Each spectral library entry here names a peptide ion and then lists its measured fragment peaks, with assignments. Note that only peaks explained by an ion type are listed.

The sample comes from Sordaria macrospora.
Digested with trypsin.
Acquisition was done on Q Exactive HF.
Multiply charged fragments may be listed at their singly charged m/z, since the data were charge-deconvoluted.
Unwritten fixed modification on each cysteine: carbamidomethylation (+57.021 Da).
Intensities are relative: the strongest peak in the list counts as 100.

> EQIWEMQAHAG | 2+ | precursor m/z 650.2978
240.098/100 b2-H2O+
258.109/83 b2+
159.092/81 imm. W
284.136/45 y3+
929.390/30 y8+
614.272/29 y6+
147.077/27 y2+
241.081/12 b2-NH3+
Posterior probability: 90%

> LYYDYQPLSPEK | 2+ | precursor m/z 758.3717
136.076/100 imm. Y
249.160/53 a2+
670.380/28 y6+
373.209/21 y3+
277.155/19 b2+
460.242/12 y4+
279.098/7 YD internal
442.165/7 YYD internal
1239.593/6 y10+
292.130/5 YQ internal
147.113/5 y1+
129.103/5 y1-H2O+
227.103/4 PE internal
298.177/4 PLS internal
781.405/3 y7-NH3+
251.103/3 YD-CO internal
961.500/3 y8+
258.144/2 y2-H2O+
130.087/2 y1-NH3+
211.144/2 PL internal
199.108/1 PE-CO internal
201.124/1 LS internal
652.362/1 y6-H2O+
314.136/1 SPE internal
780.426/1 y7-H2O+
185.093/1 SP internal
276.156/1 y2+
183.149/1 PL-CO internal
Posterior probability: 99%

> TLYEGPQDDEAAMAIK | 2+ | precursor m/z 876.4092
136.076/100 imm. Y
187.145/99 a2+
215.140/64 b2+
293.114/27 YE internal
147.113/24 y1+
1245.579/23 y12+
265.119/17 YE-CO internal
1188.555/16 y11+
378.203/16 b3+
963.447/15 y9+
129.103/14 y1-H2O+
130.087/14 y1-NH3+
331.235/13 y3+
462.280/11 y4+
350.135/11 YEG internal
260.197/10 y2+
226.119/10 PQ internal
604.344/7 y6+
533.312/7 y5+
848.421/7 y8+
1374.628/5 y13+
733.392/4 y7+
155.082/4 GP internal
341.147/4 PQD internal
277.154/4 LY internal
249.161/3 LY-CO internal
283.141/3 GPQ internal
127.087/3 GP-CO internal
Posterior probability: 99%

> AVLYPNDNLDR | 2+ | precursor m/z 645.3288
171.113/100 b2+
143.118/82 a2+
843.395/74 y7+
284.198/54 b3+
136.076/45 imm. Y
175.119/44 y1+
249.160/24 LY-CO internal
517.272/8 y4+
1119.536/6 y9+
212.104/6 PN internal
1006.471/5 y8+
277.154/4 LY internal
158.090/4 y1-NH3+
Posterior probability: 99%

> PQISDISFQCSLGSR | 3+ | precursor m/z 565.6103
120.081/100 imm. F
679.319/26 y6+
226.120/25 b2+
175.120/24 y1+
541.262/13 b5+
807.376/12 y7+
519.290/12 y5+
207.113/10 SF-CO internal
319.173/10 y3+
432.257/8 y4+
404.197/4 y7++
339.203/4 b3+
133.044/4 imm. C(cam)
790.355/4 y7-NH3+
262.151/4 y2+
258.145/4 SLG internal
158.093/3 y1-NH3+
171.113/3 LG internal
276.135/3 FQ internal
235.110/3 SF internal
Posterior probability: 99%